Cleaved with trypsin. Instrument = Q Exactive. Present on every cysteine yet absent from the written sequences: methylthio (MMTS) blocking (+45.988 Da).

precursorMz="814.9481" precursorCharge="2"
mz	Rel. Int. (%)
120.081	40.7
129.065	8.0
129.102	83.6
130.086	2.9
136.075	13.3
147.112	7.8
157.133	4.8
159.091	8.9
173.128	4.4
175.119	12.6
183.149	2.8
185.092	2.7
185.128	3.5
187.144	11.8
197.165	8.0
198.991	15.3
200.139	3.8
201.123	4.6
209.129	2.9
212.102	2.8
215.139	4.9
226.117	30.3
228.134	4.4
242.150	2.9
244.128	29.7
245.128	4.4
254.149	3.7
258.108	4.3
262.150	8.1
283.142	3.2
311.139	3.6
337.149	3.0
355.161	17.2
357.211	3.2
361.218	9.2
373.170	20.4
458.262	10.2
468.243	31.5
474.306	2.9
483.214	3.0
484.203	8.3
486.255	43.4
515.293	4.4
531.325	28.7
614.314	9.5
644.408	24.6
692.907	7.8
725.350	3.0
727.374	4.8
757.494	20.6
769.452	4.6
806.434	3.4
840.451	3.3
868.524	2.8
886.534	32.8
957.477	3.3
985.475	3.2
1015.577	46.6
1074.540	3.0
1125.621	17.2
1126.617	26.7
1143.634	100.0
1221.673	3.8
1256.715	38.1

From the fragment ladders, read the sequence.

The 2+ precursor at m/z 814.9481 corresponds to a neutral mass of 1627.882 Da.

y ions, from the C-terminus, starting at water plus a proton (19.018):
y1 175.119: +156.101 = R
y2 262.150: +87.031 = S
y3 361.218: +99.068 = V
y4 474.306: +113.088 = L/I
y5 531.325: +57.019 = G
y6 644.408: +113.083 = L/I
y7 757.494: +113.086 = L/I
y8 886.534: +129.040 = E
y9 1015.577: +129.043 = E
y10 1143.634: +128.057 = Q
y11 1256.715: +113.081 = L/I
Going from the last y ion to the whole peptide (MH+): 372.17 = maybe W + W

From the N-terminus, the b series, with one proton (1.007) as its origin:
b? 373.170: +372.163 = maybe W + W
b? 486.255: +113.085 = L/I
b? 614.314: +128.059 = Q
b? 985.475: +371.161 = a stretch that the mass alone does not identify

Sequence with mass gaps: <372.163>LQEELLGLVSR. Read L as L or I.

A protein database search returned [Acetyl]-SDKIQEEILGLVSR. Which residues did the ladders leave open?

[Acetyl]-SDK accounts for the 372.163 gap (calc. 372.164).
The peptide's calculated mass is 1627.878 Da.

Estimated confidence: 99%
Fragment annotation: 175.119 is y1, 262.150 is y2, 361.218 is y3, 474.306 is y4, 531.325 is y5, 644.408 is y6, 757.494 is y7, 886.534 is y8, 1015.577 is y9, 1143.634 is y10, 1256.715 is y11, 692.907 is y12^2, 373.170 is b3, 486.255 is b4, 614.314 is b5, 985.475 is b8, 868.524 is y8-H2O, 1125.621 is y10-H2O, 1126.617 is y10-NH3, 355.161 is b3-H2O, 468.243 is b4-H2O, 725.350 is b6-H2O, 458.262 is a4, 806.434 is p-NH3^2, 242.150 is int. IQ, 244.128 is int. DK, 258.108 is int. QE, 357.211 is int. DKI